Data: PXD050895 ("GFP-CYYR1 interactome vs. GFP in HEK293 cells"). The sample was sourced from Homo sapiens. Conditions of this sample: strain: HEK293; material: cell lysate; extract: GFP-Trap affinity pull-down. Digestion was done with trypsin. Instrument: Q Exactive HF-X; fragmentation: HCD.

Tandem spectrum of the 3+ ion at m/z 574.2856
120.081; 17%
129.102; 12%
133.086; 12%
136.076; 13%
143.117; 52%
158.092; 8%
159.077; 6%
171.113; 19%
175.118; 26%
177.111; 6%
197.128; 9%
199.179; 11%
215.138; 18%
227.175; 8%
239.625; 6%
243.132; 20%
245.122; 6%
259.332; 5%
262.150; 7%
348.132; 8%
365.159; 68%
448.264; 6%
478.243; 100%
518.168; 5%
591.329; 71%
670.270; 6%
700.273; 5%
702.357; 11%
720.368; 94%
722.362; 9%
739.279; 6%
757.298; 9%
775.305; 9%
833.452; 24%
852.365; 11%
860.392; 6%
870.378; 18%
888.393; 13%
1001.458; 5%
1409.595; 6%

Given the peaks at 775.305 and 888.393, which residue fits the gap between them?
The two peaks differ by 113.088; this matches leucine or isoleucine (L/I), residue mass 113.084.

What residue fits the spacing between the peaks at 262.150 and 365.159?
Peak-to-peak difference 103.009; matches cysteine (C), residue mass 103.009.

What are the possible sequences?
{"GLGTDEDSLIEIICSR": "99%"}

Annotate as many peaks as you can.
143.12 → a2
158.09 → y1-NH3
159.08 → int GT
171.11 → b2
175.12 → y1
199.18 → int LI-CO
215.14 → int IE-CO
227.18 → int LI
239.63 → y4 2+
243.13 → int IE
245.12 → y2-NH3
262.15 → y2
348.13 → y3-NH3
365.16 → y3
478.24 → y4
591.33 → y5
670.27 → b7-H2O
702.36 → y6-H2O
720.37 → y6
757.30 → b8-H2O
775.31 → b8
833.45 → y7
860.39 → a9
870.38 → b9-H2O
888.39 → b9

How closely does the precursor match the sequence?
We calculate m/z 574.2856, so the error is 0.0 ppm.

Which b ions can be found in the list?
b2, b8 and b9.

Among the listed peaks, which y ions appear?
y1, y2, y3, y4, y5, y6 and y7.